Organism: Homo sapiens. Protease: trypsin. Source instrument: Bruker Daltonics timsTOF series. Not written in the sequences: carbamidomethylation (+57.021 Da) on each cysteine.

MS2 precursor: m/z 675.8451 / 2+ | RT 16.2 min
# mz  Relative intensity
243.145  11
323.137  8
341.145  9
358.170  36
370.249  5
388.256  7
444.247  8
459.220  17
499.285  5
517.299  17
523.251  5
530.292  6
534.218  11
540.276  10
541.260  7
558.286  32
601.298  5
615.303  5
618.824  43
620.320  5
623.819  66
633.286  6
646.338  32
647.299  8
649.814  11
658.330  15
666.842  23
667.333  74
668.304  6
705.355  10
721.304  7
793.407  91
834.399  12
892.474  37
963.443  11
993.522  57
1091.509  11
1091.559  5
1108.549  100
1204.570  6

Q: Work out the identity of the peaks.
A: 388.26 -> y3 +QIK; 517.30 -> y4 +E; 646.34 -> y5 +E; 793.41 -> y6 +F; 892.47 -> y7 +V; 993.52 -> y8 +T; 1108.55 -> y9 +D; 618.82 -> y10^2+ +K; 243.15 -> b2 +NK; 358.17 -> b3 +D; 459.22 -> b4 +T; 558.29 -> b5 +V; 705.36 -> b6 +F; 834.40 -> b7 +E; 963.44 -> b8 +E; 1091.51 -> b9 +Q; 1204.57 -> b10 +I; 499.29 -> y4-H2O; 341.15 -> b3-NH3; 540.28 -> b5-H2O; 541.26 -> b5-NH3; 530.29 -> a5; 666.84 -> parent-H2O^2+; 667.33 -> parent-NH3^2+; 444.25 -> int(KDTV); 534.22 -> int(FEEQ)

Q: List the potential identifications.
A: NKDTVFEEQIK
Confidence: 99%

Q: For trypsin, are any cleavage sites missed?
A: 1, C-terminal to K2.